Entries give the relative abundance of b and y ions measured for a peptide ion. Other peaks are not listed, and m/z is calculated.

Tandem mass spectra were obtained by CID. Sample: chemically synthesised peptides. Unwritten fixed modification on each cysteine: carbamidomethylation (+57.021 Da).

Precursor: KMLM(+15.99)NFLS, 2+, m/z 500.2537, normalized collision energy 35
894.458 = 29% b7
871.405 = 1% y7
781.374 = 34% b6
740.365 = 1% y6
634.305 = 2% b5
627.281 = 2% y5
520.262 = 4% b4
480.245 = 3% y4
447.732 = 100% b7^2
391.190 = 35% b6^2
373.227 = 3% b3
366.202 = 1% y3
317.656 = 1% b5^2
260.143 = 1% b2
219.134 = 4% y2

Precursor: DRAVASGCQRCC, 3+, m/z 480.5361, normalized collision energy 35
998.360 = 1% y8
945.421 = 1% b9
927.323 = 1% y7
840.291 = 5% y6
817.362 = 6% b8
783.269 = 10% y5
657.331 = 23% b7
631.280 = 75% b11^2
623.239 = 89% y4
600.310 = 27% b6
584.736 = 1% y10^2
551.265 = 100% b10^2
549.218 = 1% y9^2
513.278 = 30% b5
499.684 = 17% y8^2
495.180 = 48% y3
473.214 = 1% b9^2
442.241 = 26% b4
420.649 = 1% y6^2
409.185 = 46% b8^2
392.138 = 36% y5^2
343.172 = 1% b3
339.079 = 33% y2
329.169 = 17% b7^2
312.123 = 12% y4^2
300.659 = 4% b6^2
272.135 = 1% b2
257.143 = 1% b5^2
248.094 = 1% y3^2
221.624 = 1% b4^2
179.048 = 18% y1
172.090 = 1% b3^2

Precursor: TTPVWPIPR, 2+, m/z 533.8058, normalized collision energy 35
965.557 = 1% y8
892.493 = 1% b8
864.509 = 11% y7
795.440 = 2% b7
767.456 = 1% y6
682.356 = 1% b6
668.388 = 5% y5
585.303 = 4% b5
483.282 = 1% y8^2
482.309 = 7% y4
432.758 = 100% y7^2
399.224 = 3% b4
385.256 = 1% y3
384.232 = 1% y6^2
334.698 = 1% y5^2
300.155 = 1% b3
272.172 = 3% y2
203.103 = 3% b2
175.119 = 1% y1

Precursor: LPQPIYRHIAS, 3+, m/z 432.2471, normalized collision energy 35
1005.563 = 1% b8
956.531 = 11% y8
868.504 = 1% b7
859.478 = 1% y7
746.394 = 2% y6
712.403 = 1% b6
595.346 = 27% b10^2
591.325 = 100% y10^2
583.331 = 11% y5
559.827 = 28% b9^2
549.340 = 1% b5
542.799 = 21% y9^2
503.285 = 46% b8^2
478.769 = 21% y8^2
436.255 = 1% b4
373.701 = 28% y6^2
339.203 = 2% b3
292.169 = 1% y5^2
290.171 = 1% y3
214.119 = 1% y4^2
211.144 = 6% b2
177.087 = 3% y2

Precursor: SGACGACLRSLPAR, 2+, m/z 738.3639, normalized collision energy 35
1331.667 = 1% y12
1301.609 = 64% b13
1230.572 = 1% b12
1133.519 = 100% b11
1100.599 = 4% y10
1043.578 = 4% y9
1020.435 = 20% b10
972.541 = 4% y8
933.403 = 34% b9
812.510 = 3% y7
777.302 = 5% b8
699.426 = 7% y6
694.848 = 14% y13^2
666.337 = 15% y12^2
664.218 = 6% b7
651.308 = 4% b13^2
615.790 = 3% b12^2
567.263 = 2% b11^2
550.803 = 14% y10^2
543.325 = 75% y5
522.293 = 11% y9^2
510.721 = 4% b10^2
504.187 = 6% b6
467.205 = 2% b9^2
456.293 = 26% y4
433.150 = 6% b5
406.759 = 6% y7^2
376.129 = 6% b4
343.209 = 65% y3
246.156 = 2% y2
216.098 = 3% b3

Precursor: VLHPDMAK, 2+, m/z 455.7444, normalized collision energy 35
811.413 = 1% y7
764.376 = 4% b7
698.329 = 22% y6
693.339 = 1% b6
562.298 = 14% b5
561.270 = 35% y5
464.217 = 1% y4
447.271 = 8% b4
406.210 = 7% y7^2
382.692 = 1% b7^2
350.219 = 100% b3
349.668 = 100% y6^2
347.173 = 1% b6^2
281.653 = 1% b5^2
281.139 = 1% y5^2
224.139 = 1% b4^2
218.150 = 1% y2
213.160 = 4% b2
147.113 = 1% y1

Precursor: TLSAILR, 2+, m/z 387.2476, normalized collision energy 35
672.440 = 1% y6
599.376 = 1% b6
559.356 = 100% y5
486.292 = 1% b5
472.324 = 5% y4
401.287 = 4% y3
373.208 = 1% b4
336.724 = 1% y6^2
302.171 = 3% b3
288.203 = 2% y2
280.182 = 1% y5^2
215.139 = 38% b2
175.119 = 1% y1

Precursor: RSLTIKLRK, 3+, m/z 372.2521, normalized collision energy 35
968.636 = 1% b8
958.641 = 1% y8
871.609 = 1% y7
812.535 = 1% b7
758.525 = 1% y6
699.451 = 2% b6
657.477 = 6% y5
571.356 = 48% b5
544.393 = 64% y4
484.822 = 31% b8^2
479.824 = 3% y8^2
458.272 = 64% b4
436.308 = 2% y7^2
416.298 = 100% y3
406.771 = 6% b7^2
379.766 = 2% y6^2
350.229 = 1% b6^2
303.214 = 8% y2
286.182 = 2% b5^2
272.700 = 20% y4^2
244.140 = 3% b2
229.640 = 4% b4^2
208.653 = 5% y3^2
179.116 = 1% b3^2
152.111 = 1% y2^2
147.113 = 3% y1

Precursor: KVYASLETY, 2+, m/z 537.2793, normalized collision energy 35
945.456 = 1% y8
892.477 = 100% b8
846.388 = 11% y7
791.430 = 96% b7
683.325 = 18% y6
662.387 = 35% b6
612.288 = 19% y5
549.303 = 28% b5
525.255 = 16% y4
462.271 = 29% b4
446.742 = 32% b8^2
412.171 = 14% y3
396.219 = 2% b7^2
391.234 = 20% b3
331.697 = 1% b6^2
283.129 = 64% y2
275.155 = 1% b5^2
228.171 = 4% b2
182.081 = 40% y1

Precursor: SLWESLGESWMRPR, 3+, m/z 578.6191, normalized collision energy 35
1306.577 = 1% b11
1218.605 = 1% y10
1175.537 = 1% b10
989.457 = 1% b9
902.425 = 1% b8
832.425 = 1% y6
823.909 = 1% y13^2
780.369 = 1% b13^2
767.367 = 100% y12^2
745.393 = 1% y5
731.843 = 1% b12^2
716.361 = 2% b6
674.327 = 19% y11^2
609.806 = 7% y10^2
603.277 = 1% b5
566.290 = 4% y9^2
559.313 = 1% y4
509.748 = 7% y8^2
481.237 = 2% y7^2
428.273 = 1% y3
416.716 = 1% y6^2
387.203 = 2% b3
373.200 = 1% y5^2
280.160 = 1% y4^2
272.172 = 1% y2
214.640 = 1% y3^2
201.123 = 4% b2
175.119 = 1% y1